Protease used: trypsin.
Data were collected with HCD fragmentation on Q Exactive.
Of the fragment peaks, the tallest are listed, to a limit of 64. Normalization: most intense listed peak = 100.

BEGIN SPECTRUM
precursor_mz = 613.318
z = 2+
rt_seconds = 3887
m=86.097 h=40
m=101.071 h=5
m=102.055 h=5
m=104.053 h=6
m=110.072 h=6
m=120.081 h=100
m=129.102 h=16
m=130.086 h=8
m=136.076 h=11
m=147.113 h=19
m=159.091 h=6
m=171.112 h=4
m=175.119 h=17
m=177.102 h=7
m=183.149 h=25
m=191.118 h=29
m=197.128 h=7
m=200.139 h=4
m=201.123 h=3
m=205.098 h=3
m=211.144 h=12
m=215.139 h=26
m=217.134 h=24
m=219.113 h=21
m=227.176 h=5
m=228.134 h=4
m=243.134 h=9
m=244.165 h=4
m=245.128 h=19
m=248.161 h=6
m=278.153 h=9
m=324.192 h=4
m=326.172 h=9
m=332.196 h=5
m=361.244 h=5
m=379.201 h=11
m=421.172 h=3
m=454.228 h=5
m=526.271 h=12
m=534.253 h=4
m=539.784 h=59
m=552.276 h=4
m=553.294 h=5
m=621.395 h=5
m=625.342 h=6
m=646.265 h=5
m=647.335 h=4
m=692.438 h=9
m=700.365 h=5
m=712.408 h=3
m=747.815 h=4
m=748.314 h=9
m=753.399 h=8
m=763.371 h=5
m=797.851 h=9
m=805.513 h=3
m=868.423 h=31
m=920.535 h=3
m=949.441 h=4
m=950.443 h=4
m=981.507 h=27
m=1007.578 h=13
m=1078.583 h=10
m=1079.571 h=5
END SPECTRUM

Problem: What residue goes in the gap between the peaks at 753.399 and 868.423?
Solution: It works out to 115.024, which fits aspartate (D) (residue mass 115.027).

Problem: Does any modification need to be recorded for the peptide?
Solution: No, none.

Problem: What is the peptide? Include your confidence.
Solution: FPLDQVFTMK
Certainty: 0.99

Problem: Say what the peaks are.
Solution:
| m/z | ion |
|---|---|
| 147.113 | y1 |
| 278.153 | y2 |
| 379.201 | y3 |
| 526.271 | y4 |
| 625.342 | y5 |
| 753.399 | y6 |
| 868.423 | y7 |
| 981.507 | y8 |
| 539.784 | y9^2 |
| 245.128 | b2 |
| 700.365 | b6 |
| 129.102 | y1-H2O |
| 130.086 | y1-NH3 |
| 217.134 | a2 |
| 183.149 | int. PL-CO |
| 200.139 | int. QV-CO |
| 211.144 | int. PL |
| 228.134 | int. QV |
| 326.172 | int. PLD |
| 454.228 | int. PLDQ |
| 553.294 | int. PLDQV |
| 86.097 | imm L/I |
| 101.071 | imm Q |
| 104.053 | imm M |
| 120.081 | imm F |
Another precursor seems to contribute: FASDIAFLITK (2+, m/z 613.35): b2 219.113, y2 248.161, y3 361.244, b4 421.172, b5 534.253, y5 621.395, y6 692.438, y7 805.513, y9 1007.578, b10 1079.571